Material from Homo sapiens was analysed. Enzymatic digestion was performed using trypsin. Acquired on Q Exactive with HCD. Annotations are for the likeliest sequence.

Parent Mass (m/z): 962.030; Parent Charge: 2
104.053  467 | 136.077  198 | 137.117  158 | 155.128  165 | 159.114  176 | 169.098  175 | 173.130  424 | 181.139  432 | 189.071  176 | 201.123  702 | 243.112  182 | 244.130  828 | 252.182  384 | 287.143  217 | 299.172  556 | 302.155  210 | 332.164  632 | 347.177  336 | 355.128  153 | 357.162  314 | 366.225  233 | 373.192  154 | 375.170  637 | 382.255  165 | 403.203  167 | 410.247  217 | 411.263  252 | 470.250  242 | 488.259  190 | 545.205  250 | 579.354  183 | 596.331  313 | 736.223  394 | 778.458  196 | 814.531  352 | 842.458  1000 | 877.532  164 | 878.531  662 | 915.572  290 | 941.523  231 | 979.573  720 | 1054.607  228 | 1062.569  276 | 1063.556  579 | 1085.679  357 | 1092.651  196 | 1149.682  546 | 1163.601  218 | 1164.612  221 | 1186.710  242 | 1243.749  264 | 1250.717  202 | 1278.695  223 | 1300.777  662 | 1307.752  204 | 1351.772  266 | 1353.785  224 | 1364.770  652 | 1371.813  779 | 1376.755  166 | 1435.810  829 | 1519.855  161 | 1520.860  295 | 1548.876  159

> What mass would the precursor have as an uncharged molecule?
Take the m/z, subtract 1.00728, multiply what remains by 2, and you get 1922.045 Da.

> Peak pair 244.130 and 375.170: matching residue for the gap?
A difference of 131.040 is observed; it matches methionine (M), residue mass 131.040.

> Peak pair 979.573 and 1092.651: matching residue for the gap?
Peak-to-peak difference 113.078; matches leucine or isoleucine (L/I), residue mass 113.084.

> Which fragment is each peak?
- 181.139: y1 +R(+6.02)
- 878.531: y7
- 979.573: y8 +T
- 1092.651: y9 +I
- 1149.682: y10 +G
- 1250.717: y11 +T
- 1307.752: y12 +G
- 1364.770: y13 +G
- 1435.810: y14 +A
- 1548.876: y15 +I
- 244.130: b3 +SVG
- 375.170: b4 +M
- 488.259: b5 +I
- 814.531: y7-CH4SO
- 915.572: y8-CH4SO
- 1085.679: y10-CH4SO
- 1243.749: y12-CH4SO
- 1300.777: y13-CH4SO
- 1371.813: y14-CH4SO
- 169.098: b2-H2O
- 357.162: b4-H2O
- 470.250: b5-H2O
- 159.114: a2
- 347.177: a4
- 299.172: internal-IAGG
- 302.155: internal-GMI
- 373.192: internal-GMIA
- 104.053: immonium M

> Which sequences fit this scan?
#1 SVGMIAGGTGITPM(+15.99)LQVIR(+6.02) (0.99)

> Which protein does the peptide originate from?
NADH-cytochrome b5 reductase 3 (CYB5R3, P00387), residues 174 to 192.

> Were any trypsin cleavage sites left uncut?
No, none.

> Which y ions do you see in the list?
y1, y7, y8, y9, y10, y11, y12, y13, y14 and y15.

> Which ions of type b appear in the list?
b3, b4 and b5.